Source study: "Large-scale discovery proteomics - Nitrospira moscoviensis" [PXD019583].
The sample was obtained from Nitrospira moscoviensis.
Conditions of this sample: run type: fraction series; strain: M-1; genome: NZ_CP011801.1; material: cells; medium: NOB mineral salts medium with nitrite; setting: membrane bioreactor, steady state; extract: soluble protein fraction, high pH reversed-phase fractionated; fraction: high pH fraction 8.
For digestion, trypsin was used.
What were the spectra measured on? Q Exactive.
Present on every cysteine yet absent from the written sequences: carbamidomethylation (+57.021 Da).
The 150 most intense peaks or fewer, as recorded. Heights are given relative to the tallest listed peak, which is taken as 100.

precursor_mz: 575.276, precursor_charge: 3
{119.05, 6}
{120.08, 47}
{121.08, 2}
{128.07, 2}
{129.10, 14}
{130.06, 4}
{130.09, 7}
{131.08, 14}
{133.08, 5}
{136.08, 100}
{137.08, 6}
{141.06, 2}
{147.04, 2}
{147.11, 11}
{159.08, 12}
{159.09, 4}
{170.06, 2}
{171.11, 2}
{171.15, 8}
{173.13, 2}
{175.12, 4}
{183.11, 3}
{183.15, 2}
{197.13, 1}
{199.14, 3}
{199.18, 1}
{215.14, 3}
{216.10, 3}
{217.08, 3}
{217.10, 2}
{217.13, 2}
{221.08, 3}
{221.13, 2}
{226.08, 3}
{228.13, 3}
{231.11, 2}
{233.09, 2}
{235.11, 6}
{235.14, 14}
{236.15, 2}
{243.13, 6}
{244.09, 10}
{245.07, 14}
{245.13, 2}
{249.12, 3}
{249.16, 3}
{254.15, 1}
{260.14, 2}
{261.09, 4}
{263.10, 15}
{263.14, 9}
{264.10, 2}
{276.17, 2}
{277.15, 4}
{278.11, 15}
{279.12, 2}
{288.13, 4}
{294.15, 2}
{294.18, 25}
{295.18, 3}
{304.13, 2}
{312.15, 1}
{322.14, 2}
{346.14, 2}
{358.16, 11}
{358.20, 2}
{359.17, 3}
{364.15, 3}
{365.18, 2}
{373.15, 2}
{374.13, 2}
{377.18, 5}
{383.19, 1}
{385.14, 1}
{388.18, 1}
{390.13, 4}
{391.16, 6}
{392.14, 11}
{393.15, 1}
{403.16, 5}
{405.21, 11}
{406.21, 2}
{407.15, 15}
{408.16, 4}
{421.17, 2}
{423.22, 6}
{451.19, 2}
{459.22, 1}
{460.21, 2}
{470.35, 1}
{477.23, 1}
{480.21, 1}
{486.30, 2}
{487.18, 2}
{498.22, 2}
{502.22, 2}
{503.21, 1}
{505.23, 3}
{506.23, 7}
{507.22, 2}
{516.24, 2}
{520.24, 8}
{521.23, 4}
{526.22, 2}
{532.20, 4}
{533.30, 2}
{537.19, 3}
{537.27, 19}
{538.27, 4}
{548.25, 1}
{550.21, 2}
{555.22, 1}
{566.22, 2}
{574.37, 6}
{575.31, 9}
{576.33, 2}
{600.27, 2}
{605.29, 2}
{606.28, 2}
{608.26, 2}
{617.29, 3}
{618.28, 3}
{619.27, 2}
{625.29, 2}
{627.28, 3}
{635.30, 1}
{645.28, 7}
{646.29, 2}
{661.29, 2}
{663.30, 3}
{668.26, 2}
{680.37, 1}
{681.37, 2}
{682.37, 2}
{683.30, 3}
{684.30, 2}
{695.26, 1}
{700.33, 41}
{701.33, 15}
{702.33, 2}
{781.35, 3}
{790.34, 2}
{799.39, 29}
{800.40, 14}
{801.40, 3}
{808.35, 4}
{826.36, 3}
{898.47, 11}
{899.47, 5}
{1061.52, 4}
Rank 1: GTFDELYVVYNEFK
Confidence: confident
Could also be: none
Molecular formula: C82H114N16O25; Calculated mass: 1722.8141 Da; Intensity explained: 79%; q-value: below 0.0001; Protein match: ATP synthase gamma chain (atpG, A0A0K2G6Y5); Location: 163-176; Organism: Nitrospira moscoviensis; Residues the ladder does not order: G1-T2, F3-D4
Fragment ions:
Y immonium: 136.08
F immonium: 120.08
y(5): 700.33
y(6): 799.39
y(2): 294.18
y(4): 537.27
internal-FD: 263.10
internal-YN: 278.11
y(5) 13C: 701.33
internal-YNE: 407.15
y(1)-H2O: 129.10
internal-YV-CO: 235.14
a(2): 131.08
y(6) 13C: 800.40
internal-DE: 245.07
b(2): 159.08
y(7): 898.47
internal-FDE: 392.14
y(1): 147.11
y(3)-H2O: 405.21
internal-DEL: 358.16
internal-NE: 244.09
internal-YV: 263.14
internal-VV-CO: 171.15
y(4)-NH3: 520.24
b(6)-H2O: 645.28
internal-VYNE: 506.23
y(1)-NH3: 130.09
Y immonium 13C: 137.08
internal-NEF: 391.16
internal-FD-CO: 235.11
internal-EL: 243.13
y(3): 423.22
internal-VYN: 377.18
y(7) 13C: 899.47
b(4)-H2O: 403.16
y(8): 1061.52
y(2)-NH3: 277.15
b(7)-H2O: 808.35
b(5)-H2O: 532.20
y(4) 13C: 538.27
internal-YNE 13C: 408.16
b(3)-H2O: 288.13
internal-DE-CO: 217.08
internal-TF: 249.12
internal-FDEL: 505.23
y(2) 13C: 295.18
internal-NE-H2O: 226.08
internal-VV: 199.14
y(5)-NH3: 683.30
internal-EL-CO: 215.14
y(6) 13C2: 801.40
b(6): 663.30
b(7): 826.36
internal-NE-CO: 216.10
internal-TFD: 364.15
y(2)-H2O: 276.17
internal-TFD-H2O: 346.14
b(4): 421.17
internal-FDE-H2O: 374.13
y(5) 13C2: 702.33
b(6)-H2O 13C: 646.29
b(2)-H2O: 141.06
internal-YN 13C: 279.12
F immonium 13C: 121.08
internal-NEF-H2O: 373.15
internal-FD 13C: 264.10
internal-TF-CO: 221.13
internal-YV-CO 13C: 236.15
internal-TF-H2O: 231.11
y(5)-NH3 13C: 684.30
b(5): 550.21
a(6): 635.30
internal-FDE 13C: 393.15